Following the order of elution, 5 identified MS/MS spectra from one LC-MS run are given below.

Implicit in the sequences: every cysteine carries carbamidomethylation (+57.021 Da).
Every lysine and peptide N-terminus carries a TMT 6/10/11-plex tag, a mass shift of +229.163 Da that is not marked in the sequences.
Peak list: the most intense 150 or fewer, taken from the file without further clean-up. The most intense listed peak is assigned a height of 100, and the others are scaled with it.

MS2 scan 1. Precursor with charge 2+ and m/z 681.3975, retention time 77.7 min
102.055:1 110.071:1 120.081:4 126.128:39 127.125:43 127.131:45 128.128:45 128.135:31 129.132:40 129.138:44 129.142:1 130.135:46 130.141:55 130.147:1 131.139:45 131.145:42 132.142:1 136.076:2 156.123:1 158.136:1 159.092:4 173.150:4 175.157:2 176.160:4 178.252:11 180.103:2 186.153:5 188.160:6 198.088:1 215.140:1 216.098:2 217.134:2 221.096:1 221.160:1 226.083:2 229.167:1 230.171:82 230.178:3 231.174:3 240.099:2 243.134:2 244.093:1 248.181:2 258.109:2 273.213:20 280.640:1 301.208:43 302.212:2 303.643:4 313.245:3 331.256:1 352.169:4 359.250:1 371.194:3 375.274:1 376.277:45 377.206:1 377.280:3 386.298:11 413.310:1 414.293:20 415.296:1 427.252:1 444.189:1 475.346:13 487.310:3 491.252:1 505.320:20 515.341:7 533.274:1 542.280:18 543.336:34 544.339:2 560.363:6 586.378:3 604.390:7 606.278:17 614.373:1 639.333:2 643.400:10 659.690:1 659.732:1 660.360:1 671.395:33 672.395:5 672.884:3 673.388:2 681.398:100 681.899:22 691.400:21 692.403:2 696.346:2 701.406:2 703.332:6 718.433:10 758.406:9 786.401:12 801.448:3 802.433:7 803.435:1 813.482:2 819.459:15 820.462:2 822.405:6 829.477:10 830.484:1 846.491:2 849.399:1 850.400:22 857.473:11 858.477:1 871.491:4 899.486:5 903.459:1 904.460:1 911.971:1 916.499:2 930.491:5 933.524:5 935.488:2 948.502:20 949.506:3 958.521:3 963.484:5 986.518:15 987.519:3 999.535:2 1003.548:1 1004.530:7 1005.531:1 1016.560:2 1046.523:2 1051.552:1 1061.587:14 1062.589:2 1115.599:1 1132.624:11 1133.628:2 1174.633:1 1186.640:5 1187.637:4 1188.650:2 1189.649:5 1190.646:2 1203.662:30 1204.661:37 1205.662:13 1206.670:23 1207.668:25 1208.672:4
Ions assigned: y1 = 376.277 | y2 = 505.320 | y3 = 691.400 | y4 = 819.459 | y5 = 948.502 | y6 = 1061.587 | b1 = 301.208 | b2 = 414.293 | b3 = 543.336 | b4 = 671.395 | b5 = 857.473 | b6 = 986.518 | y1-NH3 = 359.250 | y2-H2O = 487.310 | y3-H2O = 673.388 | y4-H2O = 801.448 | y4-NH3 = 802.433 | y5-H2O = 930.491 | a1 = 273.213 | a2 = 386.298 | a3 = 515.341 | a4 = 643.400 | a5 = 829.477 | a6 = 958.521 | precursor-NH3++ = 672.884 | precursor++ = 681.398 | IE-CO internal = 215.140 | EQ-H2O internal = 240.099 | IE internal = 243.134 | EQ internal = 258.109 | IEQ internal = 371.194 | EQW internal = 444.189 | immonium E = 102.055 | immonium W = 159.092 | intact tag = 230.171 | reporter ion = 126.128 | reporter ion = 127.125 | reporter ion = 127.131 | reporter ion = 128.128 | reporter ion = 128.135 | reporter ion = 129.132 | reporter ion = 129.138 | reporter ion = 129.142 | reporter ion = 130.135 | reporter ion = 130.141 | reporter ion = 130.147 | reporter ion = 131.139 | reporter ion = 131.145 | reporter ion isotope = 132.142 | intact tag isotope = 231.174 | b1 isotope = 302.212 | y1 isotope = 377.280 | b2 isotope = 415.296 | b3 isotope = 544.339 | b4 isotope = 672.395 | precursor++ isotope = 681.899 | y3 isotope = 692.403 | y4-NH3 isotope = 803.435 | y4 isotope = 820.462 | a5 isotope = 830.484 | b5 isotope = 858.477 | y5 isotope = 949.506 | b6 isotope = 987.519 | y6 isotope = 1062.589
ID: AIEQWEK
Match confidence: near certain, 99%
Chemical formula: C57[13C]8H102N12[15N]2O17 | Mass error: +3.5 ppm | Source protein: Tetratricopeptide TPR_2 repeat protein (Dhaf_4917, B8G0H5) | Protein's organism: Desulfitobacterium hafniense | Precursor neutral mass: 1360.780 Da

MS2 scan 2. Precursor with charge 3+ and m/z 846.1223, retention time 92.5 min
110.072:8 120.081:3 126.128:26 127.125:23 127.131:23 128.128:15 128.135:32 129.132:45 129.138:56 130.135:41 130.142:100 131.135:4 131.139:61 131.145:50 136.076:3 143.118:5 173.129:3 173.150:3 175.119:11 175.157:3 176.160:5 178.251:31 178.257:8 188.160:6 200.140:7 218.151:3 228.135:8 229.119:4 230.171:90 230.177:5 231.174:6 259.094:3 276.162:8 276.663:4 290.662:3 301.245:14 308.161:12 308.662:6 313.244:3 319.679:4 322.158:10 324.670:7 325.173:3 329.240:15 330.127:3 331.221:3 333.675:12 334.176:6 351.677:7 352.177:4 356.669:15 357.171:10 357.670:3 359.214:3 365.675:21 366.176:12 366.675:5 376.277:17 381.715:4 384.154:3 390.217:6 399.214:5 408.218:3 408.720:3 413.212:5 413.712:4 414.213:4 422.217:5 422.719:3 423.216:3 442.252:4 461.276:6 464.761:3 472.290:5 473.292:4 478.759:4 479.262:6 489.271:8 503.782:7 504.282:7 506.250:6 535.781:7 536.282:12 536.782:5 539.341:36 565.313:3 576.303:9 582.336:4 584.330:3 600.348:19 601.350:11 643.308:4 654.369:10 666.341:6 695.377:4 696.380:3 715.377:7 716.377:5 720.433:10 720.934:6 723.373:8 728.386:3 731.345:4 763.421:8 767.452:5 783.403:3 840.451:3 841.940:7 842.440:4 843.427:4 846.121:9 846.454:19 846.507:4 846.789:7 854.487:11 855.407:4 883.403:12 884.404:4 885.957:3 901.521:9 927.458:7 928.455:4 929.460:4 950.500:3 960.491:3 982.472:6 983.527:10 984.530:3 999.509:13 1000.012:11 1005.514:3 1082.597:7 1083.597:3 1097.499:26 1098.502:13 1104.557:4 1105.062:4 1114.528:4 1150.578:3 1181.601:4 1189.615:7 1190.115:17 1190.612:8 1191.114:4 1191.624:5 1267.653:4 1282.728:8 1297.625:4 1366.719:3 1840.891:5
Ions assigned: y1 = 376.277 | y2 = 539.341 | y3 = 654.369 | y4 = 767.452 | y5 = 854.487 | y6 = 983.527 | y7 = 1082.597 | y8++ = 720.433 | y14++ = 1104.557 | b1 = 329.240 | b2 = 489.271 | b3 = 576.303 | b4 = 723.373 | b5 = 883.403 | b6 = 982.472 | b7 = 1097.499 | b10++ = 841.940 | b13++ = 999.509 | a1 = 301.245 | a2 = 461.276 | a4 = 695.377 | a5 = 855.407 | precursor-NH3+++ = 840.451 | precursor+++ = 846.121 | immonium F = 120.081 | immonium Y = 136.076 | intact tag = 230.171 | reporter ion = 126.128 | reporter ion = 127.125 | reporter ion = 127.131 | reporter ion = 128.128 | reporter ion = 128.135 | reporter ion = 129.132 | reporter ion = 129.138 | reporter ion = 130.135 | reporter ion = 130.142 | reporter ion = 131.135 | reporter ion = 131.139 | reporter ion = 131.145 | intact tag isotope = 231.174 | a4 isotope = 696.380 | y8++ isotope = 720.934 | b10++ isotope = 842.440 | precursor+++ isotope = 846.454 | precursor+++ 2nd isotope = 846.789 | b5 isotope = 884.404 | y6 isotope = 984.530 | b13++ isotope = 1000.012 | y7 isotope = 1083.597 | b7 isotope = 1098.502 | y14++ isotope = 1105.062
ID: VCSFCVDKVESIDYK
Match confidence: near certain, 99%
Chemical formula: C104[13C]12H185N22[15N]3O33S2 | Mass error: +5.1 ppm | Source protein: Small ribosomal subunit protein bS18 (rpsR, Q24MB9) | Protein's organism: Desulfitobacterium hafniense | Precursor neutral mass: 2535.345 Da

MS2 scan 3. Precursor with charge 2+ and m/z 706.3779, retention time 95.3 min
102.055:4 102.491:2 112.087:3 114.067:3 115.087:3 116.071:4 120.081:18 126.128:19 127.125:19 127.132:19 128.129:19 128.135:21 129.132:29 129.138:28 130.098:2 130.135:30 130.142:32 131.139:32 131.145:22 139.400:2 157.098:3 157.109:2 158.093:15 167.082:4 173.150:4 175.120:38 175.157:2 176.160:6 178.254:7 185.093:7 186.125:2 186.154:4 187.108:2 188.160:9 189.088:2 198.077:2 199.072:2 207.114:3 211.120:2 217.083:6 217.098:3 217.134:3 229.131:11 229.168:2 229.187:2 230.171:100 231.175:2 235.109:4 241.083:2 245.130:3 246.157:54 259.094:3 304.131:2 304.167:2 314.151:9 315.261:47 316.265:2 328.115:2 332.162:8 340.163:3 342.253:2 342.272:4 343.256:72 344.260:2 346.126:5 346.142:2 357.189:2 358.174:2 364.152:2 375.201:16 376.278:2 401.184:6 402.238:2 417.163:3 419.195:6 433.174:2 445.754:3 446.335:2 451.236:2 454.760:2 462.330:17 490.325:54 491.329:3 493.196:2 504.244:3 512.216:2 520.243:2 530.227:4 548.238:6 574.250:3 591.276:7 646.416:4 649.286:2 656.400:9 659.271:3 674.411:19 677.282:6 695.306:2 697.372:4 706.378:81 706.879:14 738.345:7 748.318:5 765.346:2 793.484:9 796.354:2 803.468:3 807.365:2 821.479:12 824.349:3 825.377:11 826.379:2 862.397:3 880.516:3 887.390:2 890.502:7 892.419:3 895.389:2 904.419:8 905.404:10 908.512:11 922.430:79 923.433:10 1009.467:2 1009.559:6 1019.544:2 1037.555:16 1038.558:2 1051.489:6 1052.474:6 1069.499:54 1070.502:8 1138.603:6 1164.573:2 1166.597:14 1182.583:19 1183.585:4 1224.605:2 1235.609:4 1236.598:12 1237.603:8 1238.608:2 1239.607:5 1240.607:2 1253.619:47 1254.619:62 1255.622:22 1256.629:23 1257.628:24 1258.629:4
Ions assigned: y1 = 175.120 | y2 = 246.157 | y3 = 375.201 | y4 = 504.244 | y5 = 591.276 | y6 = 738.345 | y7 = 825.377 | y8 = 922.430 | y9 = 1069.499 | b1 = 343.256 | b2 = 490.325 | b4 = 674.411 | b5 = 821.479 | b6 = 908.512 | b7 = 1037.555 | b8 = 1166.597 | y1-H2O = 157.109 | y1-NH3 = 158.093 | y2-NH3 = 229.131 | y3-H2O = 357.189 | y3-NH3 = 358.174 | y5-NH3 = 574.250 | y7-H2O = 807.365 | y8-H2O = 904.419 | y8-NH3 = 905.404 | y9-H2O = 1051.489 | y9-NH3 = 1052.474 | b4-H2O = 656.400 | b5-H2O = 803.468 | b6-H2O = 890.502 | b7-H2O = 1019.544 | a1 = 315.261 | a2 = 462.330 | a4 = 646.416 | a5 = 793.484 | a6 = 880.516 | a7 = 1009.559 | a8 = 1138.603 | precursor-H2O++ = 697.372 | precursor++ = 706.378 | PS-CO internal = 157.098 | PS-H2O internal = 167.082 | PS internal = 185.093 | SE-CO internal = 189.088 | SE-H2O internal = 199.072 | SF-CO internal = 207.114 | SE internal = 217.083 | SF-H2O internal = 217.098 | FP-CO internal = 217.134 | SF internal = 235.109 | EE-H2O internal = 241.083 | FP internal = 245.130 | EE internal = 259.094 | FPS-H2O internal = 314.151 | SEE-H2O internal = 328.115 | FPS internal = 332.162 | SEE internal = 346.126 | FSE-H2O internal = 346.142 | FSE internal = 364.152 | SEEA internal = 417.163 | PSFS internal = 419.195 | FSEE internal = 493.196 | PSFSE internal = 548.238 | PSFSEE internal = 677.282 | immonium E = 102.055 | immonium R-NH3 = 112.087 | immonium F = 120.081 | intact tag = 230.171 | reporter ion = 126.128 | reporter ion = 127.125 | reporter ion = 127.132 | reporter ion = 128.129 | reporter ion = 128.135 | reporter ion = 129.132 | reporter ion = 129.138 | reporter ion = 130.135 | reporter ion = 130.142 | reporter ion = 131.139 | reporter ion = 131.145 | intact tag isotope = 231.175 | a1 isotope = 316.265 | b1 isotope = 344.260 | b2 isotope = 491.329 | precursor++ isotope = 706.879 | y7 isotope = 826.379 | y8 isotope = 923.433 | b7 isotope = 1038.558 | y9 isotope = 1070.502
ID: LFPSFSEEAR
Match confidence: near certain, 99%
Chemical formula: C62[13C]4H99N14[15N]O19 | Mass error: +4.7 ppm | Source protein: HAD-superfamily hydrolase, subfamily IA, variant 1 (Dhaf_1082, B8FZR8) | Protein's organism: Desulfitobacterium hafniense | Precursor neutral mass: 1410.741 Da

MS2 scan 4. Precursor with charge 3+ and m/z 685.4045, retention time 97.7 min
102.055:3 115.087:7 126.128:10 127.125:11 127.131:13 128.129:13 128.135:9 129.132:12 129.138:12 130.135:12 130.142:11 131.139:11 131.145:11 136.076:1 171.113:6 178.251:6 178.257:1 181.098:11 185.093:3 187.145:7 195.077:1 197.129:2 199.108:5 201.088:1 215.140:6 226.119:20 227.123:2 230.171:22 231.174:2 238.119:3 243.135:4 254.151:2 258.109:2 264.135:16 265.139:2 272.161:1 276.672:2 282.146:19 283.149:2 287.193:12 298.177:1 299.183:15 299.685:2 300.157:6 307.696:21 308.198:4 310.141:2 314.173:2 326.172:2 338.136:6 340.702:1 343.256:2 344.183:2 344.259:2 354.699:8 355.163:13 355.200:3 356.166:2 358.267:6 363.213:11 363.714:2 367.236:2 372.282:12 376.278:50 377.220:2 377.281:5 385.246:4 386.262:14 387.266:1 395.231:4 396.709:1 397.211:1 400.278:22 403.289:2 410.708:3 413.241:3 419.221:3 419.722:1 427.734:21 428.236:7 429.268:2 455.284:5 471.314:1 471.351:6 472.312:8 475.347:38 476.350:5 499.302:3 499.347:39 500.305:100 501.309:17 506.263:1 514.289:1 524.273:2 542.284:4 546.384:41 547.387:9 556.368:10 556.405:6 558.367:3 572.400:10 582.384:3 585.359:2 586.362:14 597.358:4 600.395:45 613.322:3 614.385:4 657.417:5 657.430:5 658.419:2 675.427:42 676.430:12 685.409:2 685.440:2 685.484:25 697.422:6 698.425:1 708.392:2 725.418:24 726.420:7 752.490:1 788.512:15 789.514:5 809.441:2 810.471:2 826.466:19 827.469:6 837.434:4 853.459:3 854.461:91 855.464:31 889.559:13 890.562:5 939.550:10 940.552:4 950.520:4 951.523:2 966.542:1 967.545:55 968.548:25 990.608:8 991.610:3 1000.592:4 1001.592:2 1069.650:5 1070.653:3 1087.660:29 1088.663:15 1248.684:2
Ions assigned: y1 = 376.278 | y2 = 475.347 | y3 = 546.384 | y4 = 675.427 | y5 = 788.512 | y6 = 889.559 | y7 = 990.608 | y8 = 1087.660 | b1 = 287.193 | b2 = 386.262 | b3 = 500.305 | b4 = 597.358 | b5 = 725.418 | b6 = 854.461 | b7 = 967.545 | y4-H2O = 657.417 | y8-H2O = 1069.650 | y13-NH3++ = 826.466 | b5-NH3 = 708.392 | b6-NH3 = 837.434 | b7-NH3 = 950.520 | b10-H2O = 1248.684 | a2 = 358.267 | a3 = 472.312 | a5 = 697.422 | a7 = 939.550 | precursor+++ = 685.409 | AV internal = 171.113 | PT-H2O internal = 181.098 | TL-CO internal = 187.145 | TL-H2O internal = 197.129 | PT internal = 199.108 | EA internal = 201.088 | TL internal = 215.140 | PQ internal = 226.119 | EL internal = 243.135 | QE internal = 258.109 | PTT-H2O internal = 282.146 | PTT internal = 300.157 | LEA internal = 314.173 | TLE-H2O internal = 326.172 | TLE internal = 344.183 | PQE internal = 355.163 | LPTT internal = 413.241 | PTTLE internal = 542.284 | PTTLEA internal = 613.322 | immonium E = 102.055 | intact tag = 230.171 | reporter ion = 126.128 | reporter ion = 127.125 | reporter ion = 127.131 | reporter ion = 128.129 | reporter ion = 128.135 | reporter ion = 129.132 | reporter ion = 129.138 | reporter ion = 130.135 | reporter ion = 130.142 | reporter ion = 131.139 | reporter ion = 131.145 | PQ internal isotope = 227.123 | intact tag isotope = 231.174 | PTT-H2O internal isotope = 283.149 | PQE internal isotope = 356.166 | y1 isotope = 377.281 | b2 isotope = 387.266 | y2 isotope = 476.350 | b3 isotope = 501.309 | y3 isotope = 547.387 | y4-H2O isotope = 658.419 | y4 isotope = 676.430 | a5 isotope = 698.425 | b5 isotope = 726.420 | y5 isotope = 789.514 | b6 isotope = 855.464 | y6 isotope = 890.562 | a7 isotope = 940.552 | b7-NH3 isotope = 951.523 | b7 isotope = 968.548 | y7 isotope = 991.610 | y8-H2O isotope = 1070.653 | y8 isotope = 1088.663
ID: GVNPQELPTTLEAVK
Match confidence: near certain, 99%
Chemical formula: C86[13C]8H158N20[15N]2O28 | Mass error: +4.5 ppm | Source protein: Phosphoglucomutase (Dhaf_2815, B8FXC0) | Protein's organism: Desulfitobacterium hafniense | Precursor neutral mass: 2053.192 Da

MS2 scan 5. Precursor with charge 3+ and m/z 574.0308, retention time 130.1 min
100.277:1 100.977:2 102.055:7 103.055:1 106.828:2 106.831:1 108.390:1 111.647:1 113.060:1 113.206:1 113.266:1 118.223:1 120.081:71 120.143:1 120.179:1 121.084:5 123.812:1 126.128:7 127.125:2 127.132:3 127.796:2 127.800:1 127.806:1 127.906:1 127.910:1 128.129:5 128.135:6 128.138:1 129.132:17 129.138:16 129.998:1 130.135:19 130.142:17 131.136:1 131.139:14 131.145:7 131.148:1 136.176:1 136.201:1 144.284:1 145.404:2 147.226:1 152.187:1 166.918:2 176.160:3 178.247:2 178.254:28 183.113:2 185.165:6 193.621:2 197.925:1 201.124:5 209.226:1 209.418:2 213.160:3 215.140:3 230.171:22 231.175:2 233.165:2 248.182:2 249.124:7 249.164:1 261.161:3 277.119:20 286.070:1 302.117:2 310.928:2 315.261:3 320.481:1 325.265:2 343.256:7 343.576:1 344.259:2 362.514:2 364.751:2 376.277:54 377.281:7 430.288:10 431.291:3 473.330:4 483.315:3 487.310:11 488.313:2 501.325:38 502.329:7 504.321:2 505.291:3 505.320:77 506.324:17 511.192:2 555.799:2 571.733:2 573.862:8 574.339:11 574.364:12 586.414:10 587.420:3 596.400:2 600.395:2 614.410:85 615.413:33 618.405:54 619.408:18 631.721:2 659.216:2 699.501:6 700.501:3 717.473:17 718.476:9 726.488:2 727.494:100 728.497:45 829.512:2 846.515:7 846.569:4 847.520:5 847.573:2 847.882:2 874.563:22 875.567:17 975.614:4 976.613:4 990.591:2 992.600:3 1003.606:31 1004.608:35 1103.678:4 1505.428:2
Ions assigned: y1 = 376.277 | y2 = 505.320 | y3 = 618.405 | y4 = 717.473 | y5 = 846.515 | b1 = 343.256 | b2 = 430.288 | b3 = 501.325 | b4 = 614.410 | b5 = 727.494 | b6 = 874.563 | b7 = 1003.606 | y2-H2O = 487.310 | y3-H2O = 600.395 | b3-H2O = 483.315 | b4-H2O = 596.400 | a1 = 315.261 | a3 = 473.330 | a4 = 586.414 | a5 = 699.501 | a6 = 846.569 | a7 = 975.614 | VL-CO internal = 185.165 | VL internal = 213.160 | LF-CO internal = 233.165 | FE-CO internal = 249.124 | LF internal = 261.161 | FE internal = 277.119 | immonium E = 102.055 | immonium F = 120.081 | intact tag = 230.171 | reporter ion = 126.128 | reporter ion = 127.125 | reporter ion = 127.132 | reporter ion = 128.129 | reporter ion = 128.135 | reporter ion = 128.138 | reporter ion = 129.132 | reporter ion = 129.138 | reporter ion = 130.135 | reporter ion = 130.142 | reporter ion = 131.136 | reporter ion = 131.139 | reporter ion = 131.145 | reporter ion = 131.148 | immonium F isotope = 121.084 | intact tag isotope = 231.175 | b1 isotope = 344.259 | y1 isotope = 377.281 | b2 isotope = 431.291 | y2-H2O isotope = 488.313 | b3 isotope = 502.329 | y2 isotope = 506.324 | a4 isotope = 587.420 | b4 isotope = 615.413 | y3 isotope = 619.408 | a5 isotope = 700.501 | y4 isotope = 718.476 | b5 isotope = 728.497 | y5 isotope = 847.520 | a6 isotope = 847.573 | b6 isotope = 875.567 | a7 isotope = 976.613 | b7 isotope = 1004.608
ID: LSALLFEVLEK
Match confidence: near certain, 99%
Chemical formula: C76[13C]8H140N14[15N]2O21 | Mass error: +6.8 ppm | Source protein: Phosphoribosylaminoimidazole-succinocarboxamide synthase (purC, B8FP01) | Protein's organism: Desulfitobacterium hafniense | Precursor neutral mass: 1719.071 Da

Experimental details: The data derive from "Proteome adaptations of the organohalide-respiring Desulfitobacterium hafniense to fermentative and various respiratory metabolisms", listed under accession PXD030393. This one is from Desulfitobacterium hafniense DCB-2. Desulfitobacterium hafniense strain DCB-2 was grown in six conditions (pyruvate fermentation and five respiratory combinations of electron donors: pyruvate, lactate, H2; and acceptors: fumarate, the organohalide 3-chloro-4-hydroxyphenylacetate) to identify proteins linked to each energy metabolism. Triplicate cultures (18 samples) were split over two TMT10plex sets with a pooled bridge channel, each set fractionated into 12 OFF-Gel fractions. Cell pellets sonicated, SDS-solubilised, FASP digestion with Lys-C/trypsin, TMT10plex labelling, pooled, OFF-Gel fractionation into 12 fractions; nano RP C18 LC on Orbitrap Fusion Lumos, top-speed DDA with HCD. Sample conditions: strain: DCB-2; material: cells; extract: OFF-Gel peptide fraction; fraction: 02. The protein sample was treated with trypsin for digestion. Spectra were acquired by HCD fragmentation; the instrument was Orbitrap Fusion Lumos.